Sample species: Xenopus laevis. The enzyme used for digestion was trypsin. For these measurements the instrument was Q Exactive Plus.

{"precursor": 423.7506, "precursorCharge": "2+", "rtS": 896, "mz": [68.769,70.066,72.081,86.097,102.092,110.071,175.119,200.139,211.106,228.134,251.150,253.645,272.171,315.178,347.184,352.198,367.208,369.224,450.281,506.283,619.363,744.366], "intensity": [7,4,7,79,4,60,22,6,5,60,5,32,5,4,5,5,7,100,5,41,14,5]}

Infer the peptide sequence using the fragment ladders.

Precursor m/z 423.7506, charge 2+, neutral mass 845.487 Da.

Take water plus a proton (19.018) as the start and read the y series from the C-terminus:
y1 175.119: +156.101 = R
y2 272.171: +97.052 = P
y3 369.224: +97.053 = P
y4 506.283: +137.059 = H
y5 619.363: +113.080 = L/I
Intact peptide (MH+) less the final y ion: 227.13 = a gap that may be A + R, or L/I + N, or Q + V (this step gives no order)

What the steps support is {227.13}LHPPR; they leave the rest open. I and L are not distinguished.

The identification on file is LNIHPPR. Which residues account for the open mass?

227.13 = LN (calculated 227.127)
Peptide mass: 845.487 Da (calculated).

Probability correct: 99%
Fragment annotation:
70.066 imm(P)
86.097 imm(L/I)
110.071 imm(H)
175.119 y1
200.139 a2
211.106 b2-NH3
228.134 b2
251.150 int. IH
253.645 y4(2+)
272.171 y2
352.198 y3-NH3
367.208 y6(2+)
369.224 y3
506.283 y4
619.363 y5